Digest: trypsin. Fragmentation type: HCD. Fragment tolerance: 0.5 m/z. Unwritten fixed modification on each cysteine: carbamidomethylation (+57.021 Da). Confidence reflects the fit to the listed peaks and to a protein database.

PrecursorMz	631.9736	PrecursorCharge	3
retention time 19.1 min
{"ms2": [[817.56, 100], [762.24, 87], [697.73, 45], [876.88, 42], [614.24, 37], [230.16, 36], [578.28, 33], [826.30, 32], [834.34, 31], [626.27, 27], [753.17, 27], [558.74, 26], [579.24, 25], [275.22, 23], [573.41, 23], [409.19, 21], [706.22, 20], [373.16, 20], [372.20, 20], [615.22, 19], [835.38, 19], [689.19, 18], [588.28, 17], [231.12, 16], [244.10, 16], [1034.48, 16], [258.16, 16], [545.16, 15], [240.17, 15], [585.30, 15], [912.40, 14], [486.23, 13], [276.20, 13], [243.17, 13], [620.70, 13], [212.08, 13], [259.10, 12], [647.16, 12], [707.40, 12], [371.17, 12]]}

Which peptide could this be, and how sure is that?
  AATQETEESIQQSSEKK (confidence 99%)

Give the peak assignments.
275.22	y(2) +KK
578.28	y(5) +SSE
706.22	y(6) +Q
834.34	y(7) +Q
1034.48	y(9) +SI
647.16	y(11)^2 +EE
697.73	y(12)^2 +T
762.24	y(13)^2 +E
826.30	y(14)^2 +Q
876.88	y(15)^2 +T
912.40	y(16)^2 +A
244.10	b(3) +AAT
372.20	b(4) +Q
258.16	y(2)-17
573.41	y(10)-18^2
626.27	precursor-18^3
707.40	y(6) iso1
835.38	y(7) iso1

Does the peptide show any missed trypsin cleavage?
Cleavage did not occur after K16; the total is 1.

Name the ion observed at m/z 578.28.
m/z 578.28 = y(5); the last 5 residues (SSEKK), charge 1+.

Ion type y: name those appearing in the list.
y2, y5, y6, y7, y9, y11, y12, y13, y14, y15 and y16.